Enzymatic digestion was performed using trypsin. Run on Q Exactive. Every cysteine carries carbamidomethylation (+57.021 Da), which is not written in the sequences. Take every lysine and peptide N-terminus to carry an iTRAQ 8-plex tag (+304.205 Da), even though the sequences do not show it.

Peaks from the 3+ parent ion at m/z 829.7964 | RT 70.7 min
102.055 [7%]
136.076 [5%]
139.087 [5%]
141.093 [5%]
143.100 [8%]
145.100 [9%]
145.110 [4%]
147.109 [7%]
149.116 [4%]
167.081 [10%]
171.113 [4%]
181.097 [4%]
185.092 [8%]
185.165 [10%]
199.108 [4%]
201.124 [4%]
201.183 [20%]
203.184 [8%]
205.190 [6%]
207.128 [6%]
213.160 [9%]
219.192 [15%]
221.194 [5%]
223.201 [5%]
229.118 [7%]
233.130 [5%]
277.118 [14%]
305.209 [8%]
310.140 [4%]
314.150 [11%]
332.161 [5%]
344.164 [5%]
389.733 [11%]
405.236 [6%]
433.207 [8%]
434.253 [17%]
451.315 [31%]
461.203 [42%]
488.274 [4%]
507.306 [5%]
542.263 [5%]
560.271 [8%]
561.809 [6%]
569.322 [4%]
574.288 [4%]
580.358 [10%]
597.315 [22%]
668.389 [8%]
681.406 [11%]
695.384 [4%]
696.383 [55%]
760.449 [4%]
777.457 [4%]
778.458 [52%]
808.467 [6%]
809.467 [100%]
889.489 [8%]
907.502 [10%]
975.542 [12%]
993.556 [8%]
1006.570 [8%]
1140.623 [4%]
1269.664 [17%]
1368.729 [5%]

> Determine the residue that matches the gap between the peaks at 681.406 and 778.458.
The gap comes to 97.052. The residue that fits is proline (P), residue mass 97.053.

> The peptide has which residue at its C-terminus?
Lysine [K].

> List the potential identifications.
  EYVLPSFEVIVEPTEK (confidence 99%)

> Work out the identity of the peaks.
m/z 451.315: y_1
m/z 580.358: y_2
m/z 681.406: y_3
m/z 778.458: y_4
m/z 389.733: y_4++
m/z 907.502: y_5
m/z 1006.570: y_6
m/z 434.253: b_1
m/z 597.315: b_2
m/z 696.383: b_3
m/z 809.467: b_4
m/z 993.556: b_6
m/z 1140.623: b_7
m/z 1269.664: b_8
m/z 1368.729: b_9
m/z 760.449: y_4-H2O
m/z 889.489: y_5-H2O
m/z 975.542: b_6-H2O
m/z 569.322: a_2
m/z 668.389: a_3
m/z 167.081: PS-H2O internal
m/z 171.113: PT-CO internal
m/z 181.097: PT-H2O internal
m/z 185.092: PS internal
m/z 185.165: VL-CO internal
m/z 199.108: PT internal
m/z 201.124: EV-CO internal
m/z 213.160: VL internal
m/z 229.118: EV internal
m/z 277.118: FE internal
m/z 314.150: PSF-H2O internal
m/z 332.161: PSF internal
m/z 461.203: PSFE internal
m/z 560.271: PSFEV internal
m/z 102.055: imm. E
m/z 136.076: imm. Y
m/z 305.209: cleaved tag

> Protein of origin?
Complement C3 (C3, P01024), residues 226 to 241.

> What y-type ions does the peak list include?
y1, y2, y3, y4, y5 and y6.

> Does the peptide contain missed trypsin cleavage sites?
No missed cleavages.